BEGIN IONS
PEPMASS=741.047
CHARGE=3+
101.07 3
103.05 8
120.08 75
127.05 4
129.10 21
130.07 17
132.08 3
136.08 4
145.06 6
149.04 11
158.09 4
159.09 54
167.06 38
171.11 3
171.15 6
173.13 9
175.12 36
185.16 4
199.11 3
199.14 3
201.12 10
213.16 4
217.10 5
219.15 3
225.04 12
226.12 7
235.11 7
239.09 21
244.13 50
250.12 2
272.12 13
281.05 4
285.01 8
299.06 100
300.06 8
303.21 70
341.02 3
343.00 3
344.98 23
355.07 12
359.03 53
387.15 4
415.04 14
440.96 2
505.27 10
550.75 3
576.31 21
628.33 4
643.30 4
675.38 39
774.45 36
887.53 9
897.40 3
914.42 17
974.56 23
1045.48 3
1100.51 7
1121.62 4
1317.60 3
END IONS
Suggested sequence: [+57.0215]-DVDKLNGDWFSIVVASDKR, probability 0.50 / D[+57.0215]VDKLNGDWFSIVVASDKR, probability 0.15
Peak assignments for the leading candidate:
mz,ion
175.12,y1 +R
303.21,y2 +K
505.27,y4 +SD
576.31,y5 +A
675.38,y6 +V
774.45,y7 +V
887.53,y8 +I
974.56,y9 +S
1121.62,y10 +F
272.12,b2 +[+57.0215]-DV
387.15,b3 +D
628.33,b5 +KL
914.42,b8 +NGD
1100.51,b9 +W
550.75,b9++
158.09,y1-NH3
897.40,b8-NH3
145.06,a1
244.13,a2
171.11,internal-VA
171.15,internal-VV-CO
173.13,internal-SI-CO
185.16,internal-IV-CO
199.14,internal-VV
201.12,internal-SI
213.16,internal-IV
217.10,internal-FS-H2O
235.11,internal-FS
120.08,Imm-F
159.09,Imm-W

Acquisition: The sample was sourced from Rattus norvegicus. The sample: method: nanoLC-MS/MS, data-dependent acquisition, label-free. The peptides come from proteins digested with trypsin.